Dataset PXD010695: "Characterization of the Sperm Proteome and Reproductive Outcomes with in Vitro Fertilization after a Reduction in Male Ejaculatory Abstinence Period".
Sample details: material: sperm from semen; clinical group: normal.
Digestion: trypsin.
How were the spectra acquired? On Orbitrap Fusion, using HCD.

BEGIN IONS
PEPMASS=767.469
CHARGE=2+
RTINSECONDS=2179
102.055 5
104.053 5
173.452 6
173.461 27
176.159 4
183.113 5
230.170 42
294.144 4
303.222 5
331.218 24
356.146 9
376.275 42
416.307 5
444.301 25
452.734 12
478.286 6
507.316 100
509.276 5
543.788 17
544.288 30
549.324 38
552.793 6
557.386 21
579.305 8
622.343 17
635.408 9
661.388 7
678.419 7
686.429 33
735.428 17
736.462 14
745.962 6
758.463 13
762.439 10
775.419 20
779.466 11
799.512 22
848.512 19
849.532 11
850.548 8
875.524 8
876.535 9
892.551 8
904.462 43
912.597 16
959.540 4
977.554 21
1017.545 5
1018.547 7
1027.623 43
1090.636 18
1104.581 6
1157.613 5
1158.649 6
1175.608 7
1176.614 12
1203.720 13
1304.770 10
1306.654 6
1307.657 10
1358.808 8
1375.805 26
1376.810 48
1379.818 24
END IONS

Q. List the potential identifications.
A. (tmt)-TLLELLDMK(tmt), very strong

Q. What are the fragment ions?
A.
  507.316 y2
  1027.623 b7
  230.170 whole tag
  376.275 y1
  686.429 b4
  444.301 b2
  331.218 b1
  799.512 b5
  557.386 b3
  977.554 y6
  848.512 y5
  1090.636 y7
  622.343 y3
  735.428 y4
  912.597 b6
  1203.720 y8
  758.463 prec-H2O^2+
  416.307 a2
  104.053 M immonium
  303.222 a1
  102.055 E immonium
  959.540 y6-H2O

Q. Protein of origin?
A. Uridine-cytidine kinase-like 1 (UCKL1, Q9NWZ5), residues 215 to 223.

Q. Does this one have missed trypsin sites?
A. No site was missed.

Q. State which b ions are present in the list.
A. b1, b2, b3, b4, b5, b6 and b7.

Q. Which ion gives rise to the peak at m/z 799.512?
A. Peak m/z 799.512 -> b5: the first 5 residues (TLLEL), charge 1+.